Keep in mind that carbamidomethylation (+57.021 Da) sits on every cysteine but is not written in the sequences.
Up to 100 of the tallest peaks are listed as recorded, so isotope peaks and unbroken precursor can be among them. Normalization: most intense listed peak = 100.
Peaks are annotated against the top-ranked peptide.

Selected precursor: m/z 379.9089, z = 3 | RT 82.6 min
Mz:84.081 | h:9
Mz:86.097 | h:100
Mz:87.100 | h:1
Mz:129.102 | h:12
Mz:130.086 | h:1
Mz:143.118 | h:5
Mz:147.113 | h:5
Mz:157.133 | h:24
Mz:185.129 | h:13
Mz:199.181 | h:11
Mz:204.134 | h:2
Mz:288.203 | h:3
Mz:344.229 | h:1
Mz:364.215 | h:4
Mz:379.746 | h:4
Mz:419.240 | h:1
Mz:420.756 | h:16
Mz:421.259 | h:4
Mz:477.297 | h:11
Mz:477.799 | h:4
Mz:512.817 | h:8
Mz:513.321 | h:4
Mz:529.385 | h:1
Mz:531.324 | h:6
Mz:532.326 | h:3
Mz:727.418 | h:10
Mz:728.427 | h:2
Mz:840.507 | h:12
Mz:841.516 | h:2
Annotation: 147.113: y1 +K, 204.134: y2 +G, 727.418: y7, 364.215: y7++, 840.507: y8 +I, 420.756: y8++, 477.297: y9++ +I, 512.817: y10++ +A, 185.129: b2 +IA, 129.102: y1-H2O, 130.086: y1-NH3, 157.133: a2, 84.081: imm K-NH3, 86.097: imm L/I, 87.100: imm L/I iso1, 421.259: y8++ iso1, 477.799: y9++ iso1, 513.321: y10++ iso1, 728.427: y7 iso1, 841.516: y8 iso1
Candidate peptides: {"IAIIGRPNVGK": "99%"}
Mods: none
Calculated mass: 1136.7030 Da
Intensity explained: 88%
Protein match: GTPase Der (der, Q88PJ3)
Order not fixed by the main ion series: G5-V9

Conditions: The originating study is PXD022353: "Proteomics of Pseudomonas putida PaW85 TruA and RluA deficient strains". Source species: Pseudomonas putida KT2440. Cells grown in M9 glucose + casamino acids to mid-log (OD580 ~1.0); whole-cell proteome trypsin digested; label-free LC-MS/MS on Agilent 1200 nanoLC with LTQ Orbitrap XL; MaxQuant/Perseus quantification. The sample: strain: PaW85 (KT2440 isogenic); material: whole cells; genotype: truA deletion; medium: M9 glucose + casamino acids; time: mid-log phase. Peptides were generated by digestion with trypsin. Spectra were acquired on LTQ Orbitrap XL.